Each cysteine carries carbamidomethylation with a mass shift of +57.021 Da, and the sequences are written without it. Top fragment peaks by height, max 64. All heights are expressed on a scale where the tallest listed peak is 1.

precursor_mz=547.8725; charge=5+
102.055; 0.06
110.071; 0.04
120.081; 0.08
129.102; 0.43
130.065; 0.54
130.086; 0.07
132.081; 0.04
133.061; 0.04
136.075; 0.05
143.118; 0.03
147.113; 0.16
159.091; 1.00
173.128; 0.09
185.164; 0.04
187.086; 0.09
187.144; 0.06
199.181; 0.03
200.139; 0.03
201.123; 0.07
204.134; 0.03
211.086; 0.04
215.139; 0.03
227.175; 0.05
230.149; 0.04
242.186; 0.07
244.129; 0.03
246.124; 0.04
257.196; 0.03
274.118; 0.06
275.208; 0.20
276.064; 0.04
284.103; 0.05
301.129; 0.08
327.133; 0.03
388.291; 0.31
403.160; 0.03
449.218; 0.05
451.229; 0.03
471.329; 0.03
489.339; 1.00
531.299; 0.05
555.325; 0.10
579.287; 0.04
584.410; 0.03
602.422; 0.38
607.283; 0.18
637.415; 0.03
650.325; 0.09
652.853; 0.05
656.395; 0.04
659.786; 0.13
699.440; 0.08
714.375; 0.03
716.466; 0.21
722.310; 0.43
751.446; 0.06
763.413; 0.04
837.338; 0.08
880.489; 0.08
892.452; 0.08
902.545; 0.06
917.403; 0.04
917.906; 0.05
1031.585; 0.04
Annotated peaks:
147.11	y1 +K
275.21	y2 +K
388.29	y3 +I
489.34	y4 +T
602.42	y5 +L
716.47	y6 +N
902.55	y7 +W
1031.59	y8 +E
652.85	y10++ +SW
607.28	b5
722.31	b6 +D
837.34	b7 +D
659.79	b11++
917.40	b15++
129.10	y1-H2O
130.09	y1-NH3
257.20	y2-H2O
471.33	y4-H2O
584.41	y5-H2O
699.44	y6-NH3
579.29	a5
173.13	LS-CO internal
187.14	LT-CO internal
201.12	LS internal
215.14	LT internal
230.15	KT internal
242.19	IK internal
244.13	DK internal
246.12	SW-CO internal
274.12	SW internal
301.13	WN internal
403.16	SWE internal
102.06	E immonium
110.07	H immonium
120.08	F immonium
159.09	W immonium
917.91	b15++ isotope
Ranking:
1. SRFTDDDKTDHLSWEWNLTIKK (near certain)
Formula: C122H183N33O39
Error: -3.3 ppm
Cleavages seen: 13 of 21
Measured neutral mass: 2734.326 Da
Order taken from the database: S1-D5, K8-H11, S13-W14

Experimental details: The origin of the sample is Homo sapiens. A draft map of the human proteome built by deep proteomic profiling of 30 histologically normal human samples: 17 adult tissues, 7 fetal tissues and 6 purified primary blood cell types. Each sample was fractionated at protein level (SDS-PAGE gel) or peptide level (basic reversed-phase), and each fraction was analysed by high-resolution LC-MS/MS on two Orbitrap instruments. Recorded for this sample: clinical group: histologically normal; time: adult; material: CD8+ T cells; extract: SDS-PAGE gel protein fractionation; method: gel fractionation, LTQ Orbitrap Velos; fraction: 08. Digest: trypsin. MS/MS fragmentation: HCD.